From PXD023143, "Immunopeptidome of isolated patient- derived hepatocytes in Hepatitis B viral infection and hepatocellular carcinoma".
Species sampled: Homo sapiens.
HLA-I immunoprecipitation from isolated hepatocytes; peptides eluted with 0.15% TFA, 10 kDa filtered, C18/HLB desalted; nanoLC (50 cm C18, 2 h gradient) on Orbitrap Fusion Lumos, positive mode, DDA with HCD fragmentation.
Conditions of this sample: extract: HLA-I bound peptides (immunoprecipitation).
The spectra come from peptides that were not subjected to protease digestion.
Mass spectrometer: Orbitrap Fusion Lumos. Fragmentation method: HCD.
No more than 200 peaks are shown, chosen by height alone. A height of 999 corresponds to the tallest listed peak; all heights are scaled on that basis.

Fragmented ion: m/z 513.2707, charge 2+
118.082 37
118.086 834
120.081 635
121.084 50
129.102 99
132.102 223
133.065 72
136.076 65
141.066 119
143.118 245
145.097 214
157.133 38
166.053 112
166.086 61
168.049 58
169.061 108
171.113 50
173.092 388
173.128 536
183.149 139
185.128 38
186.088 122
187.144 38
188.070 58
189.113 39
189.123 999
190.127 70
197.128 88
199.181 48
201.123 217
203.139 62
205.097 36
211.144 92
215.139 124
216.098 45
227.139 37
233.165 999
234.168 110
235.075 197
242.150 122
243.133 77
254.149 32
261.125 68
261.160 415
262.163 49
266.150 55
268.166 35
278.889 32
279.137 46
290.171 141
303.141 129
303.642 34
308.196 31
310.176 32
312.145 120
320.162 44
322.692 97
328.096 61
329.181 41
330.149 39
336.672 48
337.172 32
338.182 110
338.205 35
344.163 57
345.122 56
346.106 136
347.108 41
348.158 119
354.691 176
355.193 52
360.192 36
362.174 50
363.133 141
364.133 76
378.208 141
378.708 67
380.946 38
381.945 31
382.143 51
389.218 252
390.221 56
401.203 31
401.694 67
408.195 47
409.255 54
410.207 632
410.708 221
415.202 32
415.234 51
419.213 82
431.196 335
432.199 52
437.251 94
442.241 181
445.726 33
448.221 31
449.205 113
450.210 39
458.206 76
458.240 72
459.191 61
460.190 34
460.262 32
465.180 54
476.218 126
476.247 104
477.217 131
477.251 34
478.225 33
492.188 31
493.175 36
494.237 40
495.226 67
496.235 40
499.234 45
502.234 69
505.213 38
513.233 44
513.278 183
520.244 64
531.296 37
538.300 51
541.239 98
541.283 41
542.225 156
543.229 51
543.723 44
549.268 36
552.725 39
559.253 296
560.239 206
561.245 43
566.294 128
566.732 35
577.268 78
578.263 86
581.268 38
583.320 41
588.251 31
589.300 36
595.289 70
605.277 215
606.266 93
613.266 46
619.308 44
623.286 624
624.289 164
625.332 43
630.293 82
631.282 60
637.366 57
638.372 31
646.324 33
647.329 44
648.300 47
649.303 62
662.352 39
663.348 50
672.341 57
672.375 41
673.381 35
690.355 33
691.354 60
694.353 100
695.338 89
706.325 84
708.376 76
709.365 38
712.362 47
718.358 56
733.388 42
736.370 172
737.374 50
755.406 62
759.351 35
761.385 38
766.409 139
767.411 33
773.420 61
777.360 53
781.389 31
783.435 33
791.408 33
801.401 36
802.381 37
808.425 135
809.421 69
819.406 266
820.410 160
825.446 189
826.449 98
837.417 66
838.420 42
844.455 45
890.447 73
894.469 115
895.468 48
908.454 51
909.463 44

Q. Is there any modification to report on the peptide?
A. Yes. To be listed: oxidation on M5.

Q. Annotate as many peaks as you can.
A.
118.086	y(1) +V
189.123	y(2) +A
290.171	y(3) +T
261.160	b(2) +FL
389.218	b(3) +Q
476.247	b(4) +S
623.286	b(5) +M(ox)
736.370	b(6) +I
837.417	b(7) +T
908.454	b(8) +A
171.113	y(2)-H2O
619.308	y(6)-H2O
458.240	b(4)-H2O
605.277	b(5)-H2O
672.375	b(6)-CH4SO
718.358	b(6)-H2O
773.420	b(7)-CH4SO
819.406	b(7)-H2O
844.455	b(8)-CH4SO
890.447	b(8)-H2O
233.165	a(2)
595.289	a(5)
708.376	a(6)
809.421	a(7)
329.181	int LQS
330.149	int SM(ox)I-H2O
344.163	int M(ox)IT-H2O
345.122	int QSM(ox)-H2O
348.158	int SM(ox)I
362.174	int M(ox)IT
363.133	int QSM(ox)
449.205	int SM(ox)IT
476.218	int LQSM(ox)
120.081	immonium F
121.084	immonium F iso1
190.127	y(2) iso1
234.168	a(2) iso1
262.163	b(2) iso1
364.133	int QSM(ox) iso1
390.221	b(3) iso1
450.210	int SM(ox)IT iso1
477.251	b(4) iso1
624.289	b(5) iso1
673.381	b(6)-CH4SO iso1
737.374	b(6) iso1
820.410	b(7)-H2O iso1
838.420	b(7) iso1
909.463	b(8) iso1

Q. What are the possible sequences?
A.
1) FLQSM(ox)ITAV	99%